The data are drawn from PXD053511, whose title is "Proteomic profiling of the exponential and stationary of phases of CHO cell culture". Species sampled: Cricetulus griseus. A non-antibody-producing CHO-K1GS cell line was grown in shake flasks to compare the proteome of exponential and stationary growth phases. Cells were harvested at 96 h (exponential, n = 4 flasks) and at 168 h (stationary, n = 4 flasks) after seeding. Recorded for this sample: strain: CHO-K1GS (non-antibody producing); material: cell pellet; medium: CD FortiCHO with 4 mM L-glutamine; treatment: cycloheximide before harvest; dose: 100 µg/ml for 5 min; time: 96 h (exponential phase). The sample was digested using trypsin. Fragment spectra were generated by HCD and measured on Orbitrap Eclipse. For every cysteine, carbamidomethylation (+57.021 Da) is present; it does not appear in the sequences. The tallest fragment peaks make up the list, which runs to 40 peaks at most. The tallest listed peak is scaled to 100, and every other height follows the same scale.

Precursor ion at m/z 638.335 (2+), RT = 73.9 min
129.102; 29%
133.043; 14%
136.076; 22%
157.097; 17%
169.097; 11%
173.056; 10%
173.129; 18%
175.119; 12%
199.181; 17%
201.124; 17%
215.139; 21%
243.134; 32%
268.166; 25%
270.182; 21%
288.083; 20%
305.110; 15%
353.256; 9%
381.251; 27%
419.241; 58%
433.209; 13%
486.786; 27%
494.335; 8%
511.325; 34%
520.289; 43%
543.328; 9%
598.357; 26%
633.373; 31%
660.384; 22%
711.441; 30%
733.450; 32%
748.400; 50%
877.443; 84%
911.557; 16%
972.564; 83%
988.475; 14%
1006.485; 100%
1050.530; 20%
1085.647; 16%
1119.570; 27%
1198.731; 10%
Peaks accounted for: y1+ 175.12, y3+ 419.24, y4+ 520.29, y5+ 633.37, y6+ 748.40, y7+ 877.44, y8+ 1006.49, y9+ 1119.57, b2+ 157.10, b3+ 270.18, y8-H2O+ 988.48, a2+ 129.10, int LT 215.14, int IE 243.13
Call: GVIEEDLTPFR (prob. 0.99)
Mods: none
Elemental formula: C57H90N14O19
Theoretical neutral mass: 1274.6507 Da
Intensity explained: 49%
Cleavages seen: 8 of 10
Observed mass: 1274.655 Da
Order not fixed by the main ion series: G1-V2, P9-F10
Probably co-isolated: DGDCPAVIIPSKPLFQR, 3+, precursor 638.34. Ions: b2+ 173.06, b3+ 288.08, y5+ 660.38, y8+ 972.56, y9+ 1085.65, y10+ 1198.73